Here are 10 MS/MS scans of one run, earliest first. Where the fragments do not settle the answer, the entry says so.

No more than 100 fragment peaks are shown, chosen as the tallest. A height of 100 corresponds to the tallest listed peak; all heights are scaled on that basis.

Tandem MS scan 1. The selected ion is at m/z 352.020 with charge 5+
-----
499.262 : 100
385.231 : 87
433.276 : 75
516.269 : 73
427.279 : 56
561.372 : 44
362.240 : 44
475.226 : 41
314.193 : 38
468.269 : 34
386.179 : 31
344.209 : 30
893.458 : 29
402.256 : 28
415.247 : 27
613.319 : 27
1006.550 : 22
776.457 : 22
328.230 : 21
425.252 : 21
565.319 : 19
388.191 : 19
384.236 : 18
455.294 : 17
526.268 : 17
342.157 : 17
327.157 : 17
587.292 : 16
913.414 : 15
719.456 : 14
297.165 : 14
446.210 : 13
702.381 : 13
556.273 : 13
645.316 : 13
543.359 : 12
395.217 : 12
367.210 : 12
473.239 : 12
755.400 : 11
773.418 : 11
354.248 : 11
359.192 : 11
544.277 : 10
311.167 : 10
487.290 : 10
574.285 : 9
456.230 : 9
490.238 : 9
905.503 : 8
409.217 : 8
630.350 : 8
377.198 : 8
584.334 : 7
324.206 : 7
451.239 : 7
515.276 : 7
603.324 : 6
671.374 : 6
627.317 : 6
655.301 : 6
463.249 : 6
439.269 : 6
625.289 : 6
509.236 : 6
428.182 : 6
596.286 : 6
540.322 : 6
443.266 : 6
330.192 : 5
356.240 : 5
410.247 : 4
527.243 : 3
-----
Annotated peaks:
| m/z | ion |
|---|---|
| 362.240 | y3 |
| 433.276 | y4 |
| 543.359 | y5-H2O |
| 561.372 | y5 |
| 776.457 | y7 |
| 905.503 | y8 |
| 1006.550 | y9 |
Ranking: {"AVLLPKKTESQKAKSK": "90%"}

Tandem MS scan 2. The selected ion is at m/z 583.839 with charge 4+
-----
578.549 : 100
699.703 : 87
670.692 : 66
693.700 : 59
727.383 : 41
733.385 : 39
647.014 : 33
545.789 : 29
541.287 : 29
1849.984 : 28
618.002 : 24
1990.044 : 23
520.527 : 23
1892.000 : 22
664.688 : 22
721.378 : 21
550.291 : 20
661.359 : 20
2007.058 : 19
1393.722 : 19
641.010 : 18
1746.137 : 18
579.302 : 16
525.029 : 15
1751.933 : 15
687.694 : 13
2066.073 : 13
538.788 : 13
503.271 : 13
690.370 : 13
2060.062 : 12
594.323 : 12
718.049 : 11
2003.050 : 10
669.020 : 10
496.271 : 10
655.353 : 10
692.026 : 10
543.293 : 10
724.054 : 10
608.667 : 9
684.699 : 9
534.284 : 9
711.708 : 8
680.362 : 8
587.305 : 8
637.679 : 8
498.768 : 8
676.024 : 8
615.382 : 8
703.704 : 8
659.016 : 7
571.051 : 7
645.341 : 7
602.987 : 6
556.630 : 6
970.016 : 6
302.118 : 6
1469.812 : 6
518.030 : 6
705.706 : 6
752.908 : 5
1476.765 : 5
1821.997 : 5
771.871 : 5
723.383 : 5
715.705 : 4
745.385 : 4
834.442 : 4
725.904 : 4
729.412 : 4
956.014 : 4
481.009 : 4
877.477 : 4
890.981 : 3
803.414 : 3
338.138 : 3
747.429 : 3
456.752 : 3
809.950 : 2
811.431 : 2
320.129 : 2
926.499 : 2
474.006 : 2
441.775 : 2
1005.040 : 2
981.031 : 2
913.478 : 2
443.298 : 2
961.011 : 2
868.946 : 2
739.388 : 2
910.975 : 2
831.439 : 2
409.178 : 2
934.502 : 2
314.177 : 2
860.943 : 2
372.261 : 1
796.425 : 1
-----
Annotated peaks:
| m/z | ion |
|---|---|
| 372.261 | y3 |
| 441.775 | y9(2+) |
| 443.298 | y4 |
| 615.382 | y6 |
| 725.904 | b12(2+) |
| 729.412 | b20(3+) |
| 809.950 | b14(2+) |
Ranking: {"PERTIPITREEKPAVTAAPKK": "90%"}

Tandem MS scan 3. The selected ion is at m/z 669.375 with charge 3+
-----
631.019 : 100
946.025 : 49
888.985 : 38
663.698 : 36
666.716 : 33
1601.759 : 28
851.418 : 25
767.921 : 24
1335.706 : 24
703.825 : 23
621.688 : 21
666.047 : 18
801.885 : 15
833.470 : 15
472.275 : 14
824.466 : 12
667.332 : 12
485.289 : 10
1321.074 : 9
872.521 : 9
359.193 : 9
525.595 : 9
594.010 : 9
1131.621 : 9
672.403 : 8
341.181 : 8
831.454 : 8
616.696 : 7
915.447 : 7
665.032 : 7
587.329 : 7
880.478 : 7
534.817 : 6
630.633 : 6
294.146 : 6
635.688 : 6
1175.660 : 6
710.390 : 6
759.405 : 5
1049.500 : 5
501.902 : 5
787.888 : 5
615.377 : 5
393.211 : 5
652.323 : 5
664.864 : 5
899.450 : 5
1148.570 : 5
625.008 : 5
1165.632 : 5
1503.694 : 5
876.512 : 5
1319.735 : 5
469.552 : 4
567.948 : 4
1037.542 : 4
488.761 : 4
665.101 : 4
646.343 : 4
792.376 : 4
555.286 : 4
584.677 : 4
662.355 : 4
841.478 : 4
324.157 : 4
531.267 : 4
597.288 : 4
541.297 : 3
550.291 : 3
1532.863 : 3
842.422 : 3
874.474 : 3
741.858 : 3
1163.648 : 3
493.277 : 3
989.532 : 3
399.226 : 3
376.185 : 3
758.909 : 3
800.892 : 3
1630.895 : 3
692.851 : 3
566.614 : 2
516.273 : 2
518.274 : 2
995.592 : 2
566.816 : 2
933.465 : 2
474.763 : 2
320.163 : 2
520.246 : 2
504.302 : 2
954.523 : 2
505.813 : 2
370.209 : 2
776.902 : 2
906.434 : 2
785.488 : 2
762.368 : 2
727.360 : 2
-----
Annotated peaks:
| m/z | ion |
|---|---|
| 324.157 | y3-NH3 |
| 341.181 | y3 |
| 359.193 | b3 |
| 370.209 | internal PSGK |
| 472.275 | b4 |
| 485.289 | b9(2+) |
| 518.274 | internal RYTP |
| 566.816 | b10(2+) |
| 635.688 | y16(3+) |
| 663.698 | precursor-NH3(3+) |
| 710.390 | y12-H2O(2+) |
| 758.909 | y13-H2O(2+) |
| 759.405 | y13-NH3(2+) |
| 767.921 | y13(2+) |
| 824.466 | y14(2+) |
| 833.470 | b14(2+) |
| 841.478 | b8 |
| 874.474 | y7 |
| 880.478 | y15-NH3(2+) |
| 888.985 | y15(2+) |
| 946.025 | b16(2+) |
| 1037.542 | y8 |
| 1165.632 | y9 |
| 1630.895 | y14-NH3 |
Ranking: {"TKELPSGKKYLRYTPQP": "99%"}

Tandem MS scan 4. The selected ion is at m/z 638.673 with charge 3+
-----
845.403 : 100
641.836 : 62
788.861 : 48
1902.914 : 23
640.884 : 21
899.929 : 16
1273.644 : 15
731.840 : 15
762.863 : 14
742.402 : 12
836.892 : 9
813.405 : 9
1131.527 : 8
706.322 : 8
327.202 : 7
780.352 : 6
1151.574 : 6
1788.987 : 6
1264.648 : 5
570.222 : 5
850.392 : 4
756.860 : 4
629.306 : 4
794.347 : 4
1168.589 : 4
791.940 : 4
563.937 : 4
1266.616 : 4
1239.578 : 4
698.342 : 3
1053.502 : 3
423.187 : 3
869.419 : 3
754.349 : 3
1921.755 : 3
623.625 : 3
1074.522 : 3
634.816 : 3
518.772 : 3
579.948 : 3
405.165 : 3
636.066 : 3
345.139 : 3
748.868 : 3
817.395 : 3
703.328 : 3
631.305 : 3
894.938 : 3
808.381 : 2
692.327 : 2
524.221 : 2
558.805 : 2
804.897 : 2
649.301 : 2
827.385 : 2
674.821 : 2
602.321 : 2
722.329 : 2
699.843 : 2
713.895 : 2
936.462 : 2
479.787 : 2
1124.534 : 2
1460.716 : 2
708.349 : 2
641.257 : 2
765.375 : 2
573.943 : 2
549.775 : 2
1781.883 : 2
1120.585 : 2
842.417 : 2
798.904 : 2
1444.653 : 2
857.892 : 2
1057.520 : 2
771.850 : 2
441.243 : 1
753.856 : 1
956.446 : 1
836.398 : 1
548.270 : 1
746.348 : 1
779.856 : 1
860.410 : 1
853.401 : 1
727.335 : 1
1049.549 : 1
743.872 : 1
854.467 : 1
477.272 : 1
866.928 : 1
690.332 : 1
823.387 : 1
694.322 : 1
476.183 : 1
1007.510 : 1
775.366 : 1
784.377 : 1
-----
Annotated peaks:
| m/z | ion |
|---|---|
| 479.787 | y9(2+) |
| 798.904 | b15(2+) |
| 842.417 | b16(2+) |
| 956.446 | b9 |
Ranking: {"AREVGNDVDAGERVKSVL": "60%"}

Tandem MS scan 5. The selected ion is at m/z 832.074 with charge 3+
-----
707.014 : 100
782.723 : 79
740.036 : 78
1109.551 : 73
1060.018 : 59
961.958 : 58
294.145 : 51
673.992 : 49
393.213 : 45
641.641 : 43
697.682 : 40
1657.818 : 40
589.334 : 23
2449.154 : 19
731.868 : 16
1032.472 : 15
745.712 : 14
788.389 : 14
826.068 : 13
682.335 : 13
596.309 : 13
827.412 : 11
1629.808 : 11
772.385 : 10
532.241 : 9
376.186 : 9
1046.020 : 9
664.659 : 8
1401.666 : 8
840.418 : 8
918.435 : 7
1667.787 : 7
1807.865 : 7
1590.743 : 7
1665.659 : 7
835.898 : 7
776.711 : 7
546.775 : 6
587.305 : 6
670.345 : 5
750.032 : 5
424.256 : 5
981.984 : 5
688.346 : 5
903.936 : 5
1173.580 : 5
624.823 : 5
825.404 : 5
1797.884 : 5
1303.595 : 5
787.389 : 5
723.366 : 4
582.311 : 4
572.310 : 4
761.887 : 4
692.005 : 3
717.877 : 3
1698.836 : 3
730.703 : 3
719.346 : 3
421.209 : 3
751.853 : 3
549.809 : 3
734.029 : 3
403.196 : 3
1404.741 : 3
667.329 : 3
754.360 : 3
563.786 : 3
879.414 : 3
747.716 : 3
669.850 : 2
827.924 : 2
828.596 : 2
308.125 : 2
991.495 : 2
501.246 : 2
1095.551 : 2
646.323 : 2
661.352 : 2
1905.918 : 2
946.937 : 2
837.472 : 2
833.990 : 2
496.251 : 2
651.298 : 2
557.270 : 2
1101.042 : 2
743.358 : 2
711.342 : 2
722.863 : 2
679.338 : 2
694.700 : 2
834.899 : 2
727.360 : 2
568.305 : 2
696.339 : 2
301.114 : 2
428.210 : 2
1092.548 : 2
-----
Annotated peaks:
| m/z | ion |
|---|---|
| 496.251 | b8(2+) |
| 501.246 | b4 |
| 532.241 | y5 |
| 546.775 | b9(2+) |
| 557.270 | y10-H2O(2+) |
| 587.305 | b10-H2O(2+) |
| 596.309 | b10(2+) |
| 624.823 | b11(2+) |
| 682.335 | b12(2+) |
| 688.346 | y6 |
| 722.863 | b13-H2O(2+) |
| 723.366 | b13-NH3(2+) |
| 731.868 | b13(2+) |
| 743.358 | y14-H2O(2+) |
| 826.068 | precursor-H2O(3+) |
| 903.936 | b16(2+) |
| 918.435 | y8 |
| 981.984 | b17(2+) |
| 991.495 | b8 |
| 1032.472 | y9 |
| 1092.548 | b9 |
| 1303.595 | y12 |
Ranking: {"IYSHYKQATVGDVNTERPGMLD": "99%"}

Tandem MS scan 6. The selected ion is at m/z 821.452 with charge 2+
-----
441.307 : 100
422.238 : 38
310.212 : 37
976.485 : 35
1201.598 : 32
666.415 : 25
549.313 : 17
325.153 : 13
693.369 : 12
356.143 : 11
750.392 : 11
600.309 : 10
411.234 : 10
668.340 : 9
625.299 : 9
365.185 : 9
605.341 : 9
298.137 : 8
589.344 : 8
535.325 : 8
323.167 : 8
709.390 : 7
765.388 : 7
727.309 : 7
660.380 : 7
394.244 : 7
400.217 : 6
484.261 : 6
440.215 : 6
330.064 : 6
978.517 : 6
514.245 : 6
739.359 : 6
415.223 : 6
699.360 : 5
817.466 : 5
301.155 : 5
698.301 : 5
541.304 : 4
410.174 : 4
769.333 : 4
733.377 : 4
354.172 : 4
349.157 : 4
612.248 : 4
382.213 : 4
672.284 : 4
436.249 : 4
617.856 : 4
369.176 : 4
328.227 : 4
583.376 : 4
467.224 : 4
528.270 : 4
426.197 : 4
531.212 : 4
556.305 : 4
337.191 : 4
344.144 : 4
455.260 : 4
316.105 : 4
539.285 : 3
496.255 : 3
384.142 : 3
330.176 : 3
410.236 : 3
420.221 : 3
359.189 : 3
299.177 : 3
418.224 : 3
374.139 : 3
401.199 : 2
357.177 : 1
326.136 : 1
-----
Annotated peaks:
| m/z | ion |
|---|---|
| 299.177 | b3 |
| 310.212 | internal PVI |
| 415.223 | b9-H2O(2+) |
| 418.224 | b4-H2O |
| 422.238 | internal PQPV |
| 441.307 | y4 |
| 528.270 | b11-H2O(2+) |
| 535.325 | internal PQPVI |
| 549.313 | b5 |
| 666.415 | y6 |
| 693.369 | b7 |
| 699.360 | b14(2+) |
| 750.392 | b8 |
| 976.485 | b10 |
| 1201.598 | b12 |
Ranking: {"AINHLGSGPEPQPVIL": "90%"}

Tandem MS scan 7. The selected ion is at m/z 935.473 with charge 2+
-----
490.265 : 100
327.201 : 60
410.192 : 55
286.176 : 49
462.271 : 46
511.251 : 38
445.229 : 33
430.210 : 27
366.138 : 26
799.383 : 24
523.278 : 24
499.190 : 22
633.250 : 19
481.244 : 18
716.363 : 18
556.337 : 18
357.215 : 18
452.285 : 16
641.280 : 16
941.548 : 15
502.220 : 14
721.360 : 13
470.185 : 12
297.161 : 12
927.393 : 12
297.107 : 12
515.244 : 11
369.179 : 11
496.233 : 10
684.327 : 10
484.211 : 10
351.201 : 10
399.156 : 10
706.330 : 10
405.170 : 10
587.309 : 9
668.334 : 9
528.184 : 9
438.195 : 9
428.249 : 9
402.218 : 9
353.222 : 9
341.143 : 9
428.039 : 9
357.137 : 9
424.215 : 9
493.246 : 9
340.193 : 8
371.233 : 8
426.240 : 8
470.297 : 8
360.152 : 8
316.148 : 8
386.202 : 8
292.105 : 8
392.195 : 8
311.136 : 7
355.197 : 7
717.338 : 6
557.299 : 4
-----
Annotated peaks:
| m/z | ion |
|---|---|
| 297.107 | y2 |
| 327.201 | b3 |
| 410.192 | y3 |
| 462.271 | a4 |
| 490.265 | b4 |
| 523.278 | y4 |
| 587.309 | b5 |
| 716.363 | b6 |
Ranking: {"LVNYPEPYRSQILDY": "98%"}

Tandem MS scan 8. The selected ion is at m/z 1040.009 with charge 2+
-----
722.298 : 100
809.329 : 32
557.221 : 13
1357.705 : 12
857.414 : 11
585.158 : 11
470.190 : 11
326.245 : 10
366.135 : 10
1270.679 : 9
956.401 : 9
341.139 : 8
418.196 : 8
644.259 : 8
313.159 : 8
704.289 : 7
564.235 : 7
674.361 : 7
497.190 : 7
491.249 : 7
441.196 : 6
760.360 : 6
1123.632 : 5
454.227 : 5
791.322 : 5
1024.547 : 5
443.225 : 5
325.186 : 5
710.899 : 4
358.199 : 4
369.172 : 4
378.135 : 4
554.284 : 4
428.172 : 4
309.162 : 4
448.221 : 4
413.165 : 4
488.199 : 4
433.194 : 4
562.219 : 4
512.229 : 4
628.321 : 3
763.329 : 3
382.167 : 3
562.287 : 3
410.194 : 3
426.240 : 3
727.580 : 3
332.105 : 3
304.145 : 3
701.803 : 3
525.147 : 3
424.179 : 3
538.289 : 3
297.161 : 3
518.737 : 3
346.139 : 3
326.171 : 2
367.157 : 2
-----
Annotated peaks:
| m/z | ion |
|---|---|
| 325.186 | internal LPN |
| 326.245 | b3 |
| 382.167 | y3 |
| 470.190 | internal PGADE |
| 497.190 | y4 |
| 557.221 | internal PGADES |
| 704.289 | y7-H2O |
| 722.298 | y7 |
| 763.329 | y14-NH3(2+) |
| 791.322 | y8-H2O |
| 809.329 | y8 |
| 956.401 | y9 |
| 1024.547 | b9 |
| 1123.632 | b10 |
| 1270.679 | b11 |
| 1357.705 | b12 |
Ranking: {"LVLPNRDSEVFSPGADESF": "90%"}

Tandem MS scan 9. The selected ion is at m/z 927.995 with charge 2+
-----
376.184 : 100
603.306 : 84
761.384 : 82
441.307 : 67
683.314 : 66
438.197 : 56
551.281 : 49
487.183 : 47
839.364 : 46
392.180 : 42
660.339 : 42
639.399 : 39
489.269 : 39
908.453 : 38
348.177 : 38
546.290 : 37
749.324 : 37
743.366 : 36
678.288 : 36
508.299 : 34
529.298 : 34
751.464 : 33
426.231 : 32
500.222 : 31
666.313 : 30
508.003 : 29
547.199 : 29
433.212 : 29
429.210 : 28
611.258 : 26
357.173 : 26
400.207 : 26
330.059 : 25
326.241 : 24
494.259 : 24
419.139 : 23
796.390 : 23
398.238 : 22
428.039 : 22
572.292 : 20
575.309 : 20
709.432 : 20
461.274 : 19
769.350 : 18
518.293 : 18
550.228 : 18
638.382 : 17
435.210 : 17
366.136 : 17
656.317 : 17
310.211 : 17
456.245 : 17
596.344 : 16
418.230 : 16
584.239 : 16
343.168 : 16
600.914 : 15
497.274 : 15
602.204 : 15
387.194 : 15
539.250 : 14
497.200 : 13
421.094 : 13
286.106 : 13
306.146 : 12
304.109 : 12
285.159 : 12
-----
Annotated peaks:
| m/z | ion |
|---|---|
| 326.241 | b3 |
| 348.177 | y3 |
| 550.228 | y5 |
| 638.382 | b6 |
| 678.288 | y6 |
| 749.324 | y7 |
| 751.464 | b7 |
Ranking: {"LVIPNTLAVNAAQDSTDL": "90%"}

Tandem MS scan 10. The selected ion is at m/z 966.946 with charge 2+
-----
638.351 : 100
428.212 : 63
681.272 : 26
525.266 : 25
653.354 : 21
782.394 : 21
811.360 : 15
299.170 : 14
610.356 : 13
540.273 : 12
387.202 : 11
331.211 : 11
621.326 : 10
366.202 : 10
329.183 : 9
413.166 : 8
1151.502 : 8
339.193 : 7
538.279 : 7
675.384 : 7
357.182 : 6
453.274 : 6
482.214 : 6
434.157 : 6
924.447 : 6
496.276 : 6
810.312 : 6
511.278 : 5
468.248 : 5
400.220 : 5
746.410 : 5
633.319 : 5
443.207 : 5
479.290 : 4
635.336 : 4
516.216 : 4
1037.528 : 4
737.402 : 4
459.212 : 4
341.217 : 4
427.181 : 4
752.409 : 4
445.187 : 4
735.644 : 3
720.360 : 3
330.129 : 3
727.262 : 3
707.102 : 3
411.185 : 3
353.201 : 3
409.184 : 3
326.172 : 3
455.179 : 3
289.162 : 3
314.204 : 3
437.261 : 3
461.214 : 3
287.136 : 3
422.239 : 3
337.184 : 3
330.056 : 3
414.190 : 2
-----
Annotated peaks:
| m/z | ion |
|---|---|
| 330.129 | b3 |
| 427.181 | b4 |
| 455.179 | y4 |
| 540.273 | b5 |
| 635.336 | b6-H2O |
| 653.354 | b6 |
| 681.272 | y6 |
| 782.394 | b7 |
| 810.312 | y7 |
| 1151.502 | y10 |
Ranking: {"AEEPLIEPLMEPEGESY": "99%"}

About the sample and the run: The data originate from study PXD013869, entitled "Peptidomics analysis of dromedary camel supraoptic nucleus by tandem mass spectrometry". The sample was taken from Camelus dromedarius. Seasonal peptidomics of the dromedary camel supraoptic nucleus, part of a study linking hypothalamo-neurohypophyseal system adaptation to summer dehydration. Tissue extracts from summer (n=3) and winter (n=4) animals were pooled by season, fractionated by HPLC, and peptide-containing fractions were characterized by LC-MS/MS for qualitative comparison. The sample: run type: fraction series; material: supraoptic nucleus; setting: winter; extract: aqueous 2,5-dihydroxybenzoic acid extract, C18 HPLC fraction. Enzyme field: none; sample not digested. The data come from impact HD.